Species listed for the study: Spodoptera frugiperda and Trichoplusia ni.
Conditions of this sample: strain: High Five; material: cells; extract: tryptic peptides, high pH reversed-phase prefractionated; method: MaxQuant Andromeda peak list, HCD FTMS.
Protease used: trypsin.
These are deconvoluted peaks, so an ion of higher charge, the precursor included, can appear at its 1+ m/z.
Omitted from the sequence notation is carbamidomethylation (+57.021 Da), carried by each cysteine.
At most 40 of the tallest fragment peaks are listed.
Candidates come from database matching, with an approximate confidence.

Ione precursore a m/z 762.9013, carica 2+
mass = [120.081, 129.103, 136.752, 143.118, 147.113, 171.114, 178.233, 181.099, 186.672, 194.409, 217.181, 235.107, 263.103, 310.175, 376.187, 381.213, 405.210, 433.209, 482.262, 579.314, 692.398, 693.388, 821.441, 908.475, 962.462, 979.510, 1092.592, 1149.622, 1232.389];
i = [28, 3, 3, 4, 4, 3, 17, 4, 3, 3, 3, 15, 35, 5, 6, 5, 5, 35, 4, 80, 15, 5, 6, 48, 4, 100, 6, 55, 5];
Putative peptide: FDIGIASELPTAYK
Match probability: 99%
Mods: none
Molecular formula: C71H109N15O22
Calculated monoisotopic mass: 1523.7872 Da
Share of listed intensity explained: 91%
Cleavages seen: 12 of 13
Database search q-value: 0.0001
Protein match: 39S ribosomal protein L28, mitochondrial (LOC113508020, A0A7E5X0T5)
Residues: 22-35
Organism: Trichoplusia ni
Observed mass: 1523.788 Da
Explained peaks: [(979.51, "y9"), (579.31, "y5"), (1149.62, "y11"), (908.48, "y8"), (433.21, "b4"), (263.10, "b2"), (120.08, "immonium F"), (235.11, "a2"), (692.40, "y6"), (376.19, "b3"), (1092.59, "y10"), (821.44, "y7"), (381.21, "y3"), (405.21, "a4"), (310.18, "y2"), (482.26, "y4"), (143.12, "internal IG-CO"), (147.11, "y1"), (171.11, "internal IG"), (129.10, "y1-H2O")]